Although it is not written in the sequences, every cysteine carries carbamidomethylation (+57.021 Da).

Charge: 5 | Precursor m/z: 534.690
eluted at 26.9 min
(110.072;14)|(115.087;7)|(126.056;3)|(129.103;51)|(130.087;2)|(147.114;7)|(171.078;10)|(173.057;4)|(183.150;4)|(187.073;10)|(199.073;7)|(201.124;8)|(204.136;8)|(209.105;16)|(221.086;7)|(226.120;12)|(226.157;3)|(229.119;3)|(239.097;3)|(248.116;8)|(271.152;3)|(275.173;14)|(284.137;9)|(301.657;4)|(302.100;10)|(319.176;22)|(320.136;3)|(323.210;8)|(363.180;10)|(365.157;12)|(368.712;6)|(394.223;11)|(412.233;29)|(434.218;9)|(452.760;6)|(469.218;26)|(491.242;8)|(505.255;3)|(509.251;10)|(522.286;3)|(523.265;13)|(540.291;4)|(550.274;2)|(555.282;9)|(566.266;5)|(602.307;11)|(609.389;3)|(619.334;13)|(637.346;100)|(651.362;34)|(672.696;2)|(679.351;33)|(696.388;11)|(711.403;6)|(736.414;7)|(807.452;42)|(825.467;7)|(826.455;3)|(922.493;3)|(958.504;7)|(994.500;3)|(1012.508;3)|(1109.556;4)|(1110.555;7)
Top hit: ESGGRPIKPPKKDLEDGEVPQHAGK, 90%
Formula: C115H189N35O38
Explained intensity: 73%
Protein: Bromodomain-containing protein 3 (BRD3, Q15059)
Location: 280-304
Organism: Homo sapiens
Order taken from the database: E1-K8, P9-E18
Labelled peaks:
147.114: y1
204.136: y2
275.173: y3
412.233: y4
540.291: y5
637.346: y6
319.176: y6^2
736.414: y7
368.712: y7^2
825.467: b8
129.103: y1-18
130.087: y1-17
394.223: y4-18
523.265: y5-17
199.073: b2-18
469.218: b5-18
566.266: b6-18
679.351: b7-18
807.452: b8-18
452.760: b9-18^2
958.504: b18-18^2
173.057: internal DG
187.073: internal GE
201.124: internal DL-28
209.105: internal HA
226.120: internal PQ
226.157: internal KP
229.119: internal DL
271.152: internal GGR
302.100: internal EDG
323.210: internal KPP
363.180: internal PQH
434.218: internal PQHA
491.242: internal PQHAG
711.403: internal PKKDLE
110.072: imm(H)

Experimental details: Material from Homo sapiens was analysed. Digestion enzyme: trypsin. Fragmentation | HCD.